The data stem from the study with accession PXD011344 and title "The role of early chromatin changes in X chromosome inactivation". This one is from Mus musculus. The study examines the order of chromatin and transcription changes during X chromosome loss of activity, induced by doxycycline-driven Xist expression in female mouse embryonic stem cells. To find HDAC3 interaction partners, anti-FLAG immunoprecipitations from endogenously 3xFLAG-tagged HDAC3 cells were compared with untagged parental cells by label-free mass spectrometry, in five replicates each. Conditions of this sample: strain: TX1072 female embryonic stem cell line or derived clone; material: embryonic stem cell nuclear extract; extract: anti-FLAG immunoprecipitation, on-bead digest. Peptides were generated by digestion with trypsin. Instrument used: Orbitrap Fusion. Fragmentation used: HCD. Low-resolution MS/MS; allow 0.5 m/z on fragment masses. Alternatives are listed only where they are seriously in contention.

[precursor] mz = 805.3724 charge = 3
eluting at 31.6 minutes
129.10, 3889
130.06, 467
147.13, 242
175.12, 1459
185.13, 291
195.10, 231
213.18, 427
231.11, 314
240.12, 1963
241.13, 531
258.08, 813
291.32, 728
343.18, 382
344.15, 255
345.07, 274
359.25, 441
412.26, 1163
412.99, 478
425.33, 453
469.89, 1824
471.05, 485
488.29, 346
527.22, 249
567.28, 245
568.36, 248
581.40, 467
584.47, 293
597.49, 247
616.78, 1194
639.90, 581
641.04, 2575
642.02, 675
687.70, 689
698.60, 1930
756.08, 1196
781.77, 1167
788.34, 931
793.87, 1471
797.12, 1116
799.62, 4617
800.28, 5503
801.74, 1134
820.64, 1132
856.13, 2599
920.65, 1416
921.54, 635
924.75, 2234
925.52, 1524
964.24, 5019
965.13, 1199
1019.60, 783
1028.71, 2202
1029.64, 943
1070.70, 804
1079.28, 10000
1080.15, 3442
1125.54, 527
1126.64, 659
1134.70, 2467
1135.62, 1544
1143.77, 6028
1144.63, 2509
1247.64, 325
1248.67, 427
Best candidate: KETESEAEDDNLDDLERHLR [99%]
Calculated mass: 2413.0993 Da
Cleavages seen: 17 of 19
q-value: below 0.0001
Source protein: Serine/arginine repetitive matrix protein 1 (Srrm1, Q52KI8)
Location: 911-930
Measured neutral mass: 2413.095 Da
Residues the ladder does not order: L15-E16, H18-L19
Annotated peaks:
129.10, 3889 ?
130.06, 467 ?
147.13, 242 ?
175.12, 1459 y1
185.13, 291 ?
195.10, 231 ?
213.18, 427 y3++
231.11, 314 ?
240.12, 1963 b2-H2O
241.13, 531 ?
258.08, 813 b2
291.32, 728 y4++
343.18, 382 ?
344.15, 255 ?
345.07, 274 ?
359.25, 441 b3
412.26, 1163 y6++
412.99, 478 ?
425.33, 453 y3
469.89, 1824 y7++
471.05, 485 ?
488.29, 346 b4
527.22, 249 y8++
567.28, 245 ?
568.36, 248 ?
581.40, 467 y4
584.47, 293 ?
597.49, 247 ?
616.78, 1194 ?
639.90, 581 ?
641.04, 2575 y10++
642.02, 675 ?
687.70, 689 ?
698.60, 1930 y11++
756.08, 1196 y12++
781.77, 1167 ?
788.34, 931 ?
793.87, 1471 ?
797.12, 1116 ?
799.62, 4617 precursor-H2O+++
800.28, 5503 ?
801.74, 1134 ?
820.64, 1132 y13++
856.13, 2599 y14++
920.65, 1416 y15++
921.54, 635 ?
924.75, 2234 ?
925.52, 1524 ?
964.24, 5019 y16++
965.13, 1199 ?
1019.60, 783 ?
1028.71, 2202 y17++
1029.64, 943 ?
1070.70, 804 ?
1079.28, 10000 y18++
1080.15, 3442 ?
1125.54, 527 ?
1126.64, 659 ?
1134.70, 2467 y19-H2O++ or b10
1135.62, 1544 ?
1143.77, 6028 y19++
1144.63, 2509 ?
1247.64, 325 ?
1248.67, 427 b11